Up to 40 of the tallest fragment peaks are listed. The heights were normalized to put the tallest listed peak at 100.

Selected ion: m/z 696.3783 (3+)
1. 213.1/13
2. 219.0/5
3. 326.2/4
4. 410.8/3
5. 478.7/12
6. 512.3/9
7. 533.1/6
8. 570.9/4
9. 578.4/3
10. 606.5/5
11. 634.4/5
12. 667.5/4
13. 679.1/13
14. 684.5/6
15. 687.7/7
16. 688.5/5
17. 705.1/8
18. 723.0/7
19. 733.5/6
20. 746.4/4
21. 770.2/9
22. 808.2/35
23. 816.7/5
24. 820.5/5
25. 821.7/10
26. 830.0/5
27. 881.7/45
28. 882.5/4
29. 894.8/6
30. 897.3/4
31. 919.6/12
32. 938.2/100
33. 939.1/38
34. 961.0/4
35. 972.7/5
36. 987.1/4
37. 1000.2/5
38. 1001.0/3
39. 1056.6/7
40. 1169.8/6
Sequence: VLLFGEFNLIVSENPFVK with a sodium ion in place of a proton (+21.982 Da); the site is not settled
How sure: possible
Close rivals: none
Observed mass: 2086.113 Da
Fragment annotation:
938.2,y16++
881.7,y15++
808.2,y14++
213.1,b2+
919.6,y8+
512.3,b5-H2O+
733.5,y6+
634.4,b11++
820.5,y7+
326.2,b3+
410.8,y7++

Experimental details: Sample origin: Trypanosoma brucei brucei TREU927. Recorded for this sample: strain: TREU927; material: affinity-purified mitoribosomal small subunit assembly intermediate. The peptides come from proteins digested with trypsin. Measurements were performed with LTQ Orbitrap Elite as the instrument. Fragment m/z values are accurate only to about 0.5.